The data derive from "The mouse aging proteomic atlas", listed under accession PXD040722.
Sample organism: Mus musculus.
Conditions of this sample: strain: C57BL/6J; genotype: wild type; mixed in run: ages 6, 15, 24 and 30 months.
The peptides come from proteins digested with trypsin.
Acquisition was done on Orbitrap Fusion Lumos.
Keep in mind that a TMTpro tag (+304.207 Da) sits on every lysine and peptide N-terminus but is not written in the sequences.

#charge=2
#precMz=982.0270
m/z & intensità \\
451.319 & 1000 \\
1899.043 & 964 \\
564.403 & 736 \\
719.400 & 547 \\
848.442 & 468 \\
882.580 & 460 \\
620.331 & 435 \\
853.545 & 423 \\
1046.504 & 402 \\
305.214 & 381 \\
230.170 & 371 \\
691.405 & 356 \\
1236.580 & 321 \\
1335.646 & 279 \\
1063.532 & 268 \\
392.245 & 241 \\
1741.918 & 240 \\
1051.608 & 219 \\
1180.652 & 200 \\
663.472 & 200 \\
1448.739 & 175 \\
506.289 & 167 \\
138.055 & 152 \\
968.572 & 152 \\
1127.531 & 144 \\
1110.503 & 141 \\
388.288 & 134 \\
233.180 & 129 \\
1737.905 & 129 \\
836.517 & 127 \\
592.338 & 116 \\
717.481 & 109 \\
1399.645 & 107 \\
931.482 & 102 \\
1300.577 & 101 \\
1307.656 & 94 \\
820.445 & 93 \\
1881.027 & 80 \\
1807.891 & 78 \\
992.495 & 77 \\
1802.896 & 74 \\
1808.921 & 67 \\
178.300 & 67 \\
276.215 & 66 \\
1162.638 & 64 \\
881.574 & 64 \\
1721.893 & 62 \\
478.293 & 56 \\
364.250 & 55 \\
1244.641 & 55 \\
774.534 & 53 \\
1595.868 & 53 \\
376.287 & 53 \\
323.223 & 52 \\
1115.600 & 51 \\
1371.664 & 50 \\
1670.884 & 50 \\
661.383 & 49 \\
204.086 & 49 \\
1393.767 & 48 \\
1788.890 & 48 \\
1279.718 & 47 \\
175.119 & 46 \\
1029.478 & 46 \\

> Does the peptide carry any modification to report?
Yes, as follows: oxidation on M6 and oxidation to kynurenine on W8.

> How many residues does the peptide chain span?
A total of 11 residues.

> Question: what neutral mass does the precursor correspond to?
Taking the proton mass 1.00728 off the m/z and then multiplying by 2 gives 1962.039 Da.

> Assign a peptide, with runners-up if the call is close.
* SNNVEM[Oxidation]DW[Trp->Kynurenin]VLK	high, 90%

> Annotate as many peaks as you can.
305.214 [cleaved tag], 364.250 [a1], 392.245 [b1], 451.319 [y1], 478.293 [a2], 506.289 [b2], 564.403 [y2], 592.338 [a3], 620.331 [b3], 663.472 [y3], 691.405 [a4], 719.400 [b4], 820.445 [a5], 836.517 [y4-17], 848.442 [b5], 853.545 [y4], 931.482 [b6-64], 968.572 [y5], 1046.504 [b7-64], 1051.608 [y6-64], 1110.503 [b7], 1115.600 [y6], 1180.652 [y7-64], 1236.580 [b8-64], 1244.641 [y7], 1279.718 [y8-64], 1300.577 [b8], 1335.646 [b9-64], 1393.767 [y9-64], 1399.645 [b9], 1448.739 [b10-64]

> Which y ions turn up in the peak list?
y1, y2, y3, y4, y5, y6 and y7.

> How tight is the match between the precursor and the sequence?
Referenced to the computed m/z of 982.0262, the error is +0.9 ppm.

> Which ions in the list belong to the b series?
b1, b2, b3, b4, b5, b7, b8 and b9.

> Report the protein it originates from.
Heterogeneous nuclear ribonucleoprotein H (Hnrnph1, O35737), residues 88 to 98.